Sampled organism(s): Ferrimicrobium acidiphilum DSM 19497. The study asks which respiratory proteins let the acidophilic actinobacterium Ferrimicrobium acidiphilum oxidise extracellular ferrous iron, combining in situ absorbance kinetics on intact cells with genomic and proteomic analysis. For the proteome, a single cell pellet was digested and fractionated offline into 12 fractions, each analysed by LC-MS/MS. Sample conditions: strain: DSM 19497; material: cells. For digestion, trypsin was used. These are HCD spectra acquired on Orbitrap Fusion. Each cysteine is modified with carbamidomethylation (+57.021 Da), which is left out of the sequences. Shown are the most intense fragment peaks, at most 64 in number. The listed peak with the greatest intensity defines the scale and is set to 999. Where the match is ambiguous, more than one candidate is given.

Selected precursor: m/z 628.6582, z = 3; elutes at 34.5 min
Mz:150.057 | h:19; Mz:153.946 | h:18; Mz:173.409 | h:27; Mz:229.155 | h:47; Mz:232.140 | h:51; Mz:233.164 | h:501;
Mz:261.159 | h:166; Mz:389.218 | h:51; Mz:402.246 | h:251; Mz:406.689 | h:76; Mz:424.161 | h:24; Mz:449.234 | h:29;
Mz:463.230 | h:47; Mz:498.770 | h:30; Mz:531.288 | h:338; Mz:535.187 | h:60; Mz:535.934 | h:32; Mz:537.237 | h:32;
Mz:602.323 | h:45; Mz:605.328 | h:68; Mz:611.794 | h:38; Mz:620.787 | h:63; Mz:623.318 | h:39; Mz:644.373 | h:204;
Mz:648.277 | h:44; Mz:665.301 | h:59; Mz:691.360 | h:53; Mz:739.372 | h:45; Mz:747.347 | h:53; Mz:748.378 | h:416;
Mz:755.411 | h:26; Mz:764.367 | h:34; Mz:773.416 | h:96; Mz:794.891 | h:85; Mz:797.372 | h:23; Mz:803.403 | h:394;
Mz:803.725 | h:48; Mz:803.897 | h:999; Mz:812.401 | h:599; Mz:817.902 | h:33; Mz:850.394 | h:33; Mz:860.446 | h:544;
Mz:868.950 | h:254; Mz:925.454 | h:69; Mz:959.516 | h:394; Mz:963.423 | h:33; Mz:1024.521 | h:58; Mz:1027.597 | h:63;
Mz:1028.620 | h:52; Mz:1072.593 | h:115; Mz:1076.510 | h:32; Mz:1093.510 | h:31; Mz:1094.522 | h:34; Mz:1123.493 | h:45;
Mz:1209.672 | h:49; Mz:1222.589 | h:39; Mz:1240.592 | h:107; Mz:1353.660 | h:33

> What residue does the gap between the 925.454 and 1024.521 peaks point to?
Delta = 99.067; match: valine (V) (residue mass 99.068).

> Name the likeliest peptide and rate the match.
{"FLQNGDHIVSEIEGIGR": "99%"}

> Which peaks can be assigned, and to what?
232.14 [y2]; 402.25 [y4]; 531.29 [y5]; 644.37 [y6]; 773.42 [y7]; 860.45 [y8]; 959.52 [y9]; 1072.59 [y10]; 605.33 [y11++]; 691.36 [y13++]; 748.38 [y14++]; 812.40 [y15++]; 868.95 [y16++]; 261.16 [b2]; 389.22 [b3]; 406.69 [b7++]; 925.45 [b8]; 463.23 [b8++]; 1024.52 [b9]; 1240.59 [b11]; 755.41 [y7-H2O]; 739.37 [y14-H2O++]; 803.40 [y15-H2O++]; 803.90 [y15-NH3++]; 1094.52 [b10-NH3]; 1222.59 [b11-H2O]; 611.79 [b11-H2O++]; 233.16 [a2]

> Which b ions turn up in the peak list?
b2, b3, b7, b8, b9 and b11.